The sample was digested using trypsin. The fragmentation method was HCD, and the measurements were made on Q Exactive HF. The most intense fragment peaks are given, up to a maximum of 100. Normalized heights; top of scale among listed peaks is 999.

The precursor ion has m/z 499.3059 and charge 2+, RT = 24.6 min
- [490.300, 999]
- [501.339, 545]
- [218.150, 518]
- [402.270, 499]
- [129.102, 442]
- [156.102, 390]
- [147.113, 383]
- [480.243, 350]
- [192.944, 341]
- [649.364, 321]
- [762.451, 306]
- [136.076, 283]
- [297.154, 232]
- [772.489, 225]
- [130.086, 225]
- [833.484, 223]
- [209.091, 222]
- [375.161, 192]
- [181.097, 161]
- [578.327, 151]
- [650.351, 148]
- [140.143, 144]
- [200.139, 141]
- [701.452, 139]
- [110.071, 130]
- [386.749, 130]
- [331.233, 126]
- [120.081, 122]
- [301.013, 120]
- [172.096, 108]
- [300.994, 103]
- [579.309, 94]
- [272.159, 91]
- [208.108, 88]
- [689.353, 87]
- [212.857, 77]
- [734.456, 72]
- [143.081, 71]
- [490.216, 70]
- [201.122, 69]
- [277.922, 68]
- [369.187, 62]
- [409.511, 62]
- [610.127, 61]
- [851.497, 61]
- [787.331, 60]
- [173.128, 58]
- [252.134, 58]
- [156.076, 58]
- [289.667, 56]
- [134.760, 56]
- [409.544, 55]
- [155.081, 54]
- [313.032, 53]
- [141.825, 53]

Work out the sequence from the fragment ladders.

Precursor neutral mass is 996.597 Da (m/z 499.3059, charge state 2+).

Take water plus a proton (19.018) as the start and read the y series from the C-terminus:
y1 147.113: +128.095 = K
y2 218.150: +71.037 = A
y3 331.233: +113.083 = L/I
y4 402.270: +71.037 = A
y5 501.339: +99.069 = V
y? 701.452: +200.113 = maybe L/I + S, or T + V; order not shown
y? 772.489: +71.037 = A
Delta (MH+ - last y): 225.12 = maybe P + Q; order not shown

b series, N-terminal residue first, counted from a proton (1.007):
b? 297.154: +296.147 = a stretch of undetermined residues
b? 851.497: +554.343 = a stretch of undetermined residues
Remainder from the last b ion to MH+ minus water: 128.10 = K

What the steps support is [225.12 Da]A[200.113 Da]VALAK; they leave the rest open. Leu and Ile weigh the same, so both are written L.

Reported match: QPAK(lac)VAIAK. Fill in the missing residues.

QP accounts for the 225.12 gap (calc. 225.111).
K(lac) accounts for the 200.113 gap (calc. 200.116).
Whole peptide: calculated 996.597 Da, measured 996.597.

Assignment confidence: high
Peak annotations:
147.113	y1
218.150	y2
331.233	y3
402.270	y4
501.339	y5
701.452	y6
772.489	y7
386.749	y7++
297.154	b3
851.497	b8
129.102	y1-H2O
130.086	y1-NH3
200.139	y2-H2O
201.122	y2-NH3
208.108	b2-H2O
209.091	b2-NH3
480.243	b4-NH3
578.327	b5-H2O
579.309	b5-NH3
289.667	b5-H2O++
649.364	b6-H2O
650.351	b6-NH3
762.451	b7-H2O
833.484	b8-H2O
490.300	prec-H2O++
272.159	int(AK(lac))